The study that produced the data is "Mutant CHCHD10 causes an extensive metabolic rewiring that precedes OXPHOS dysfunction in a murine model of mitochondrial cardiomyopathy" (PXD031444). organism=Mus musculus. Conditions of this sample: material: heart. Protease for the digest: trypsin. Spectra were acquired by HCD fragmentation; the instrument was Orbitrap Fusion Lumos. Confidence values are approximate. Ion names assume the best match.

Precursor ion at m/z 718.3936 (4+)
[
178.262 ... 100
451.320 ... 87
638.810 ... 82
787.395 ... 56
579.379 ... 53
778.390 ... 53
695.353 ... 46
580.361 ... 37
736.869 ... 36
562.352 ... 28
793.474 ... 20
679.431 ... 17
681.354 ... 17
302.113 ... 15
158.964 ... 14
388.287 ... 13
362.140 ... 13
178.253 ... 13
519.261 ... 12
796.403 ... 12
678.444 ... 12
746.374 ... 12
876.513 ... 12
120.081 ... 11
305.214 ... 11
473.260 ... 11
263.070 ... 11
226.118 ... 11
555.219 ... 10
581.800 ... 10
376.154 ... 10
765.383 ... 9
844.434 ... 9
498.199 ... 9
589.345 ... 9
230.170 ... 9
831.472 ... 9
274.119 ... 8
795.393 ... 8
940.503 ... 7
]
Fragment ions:
451.320  y(1)
579.379  y(2)
678.444  y(3)
793.474  y(4)
940.503  y(5)
589.345  b(2)
831.472  b(4)
473.260  b(5)++
638.810  b(8)++
695.353  b(9)++
796.403  b(11)++
562.352  y(2)-NH3
876.513  y(5)-CH4SO
736.869  b(10)-H2O++
787.395  b(11)-H2O++
844.434  b(12)-NH3++
263.070  internal M[Oxidation]D
362.140  internal M[Oxidation]DV
376.154  internal IM[Oxidation]D
120.081  imm F
305.214  intact tag
Candidate: [TMTpro]-FHIENTDDLTTLIIM[Oxidation]DVQK[TMTpro]
Certainty: 99%
Runners-up: -
PTMs: a TMTpro tag on the N-terminus, oxidation on M15 and a TMTpro tag on K19 | Molecular formula: C115[13C]14H210N26[15N]4O40S | Error: +2.1 ppm | Matched intensity: 59% | Bonds covered: 11 of 18 | Source protein: Titin (Ttn, A2ASS6) | Position in protein: 35167-35185 | Measured neutral mass: 2869.545 Da | Order taken from the database: F1-H2, I3-E4, T6-D8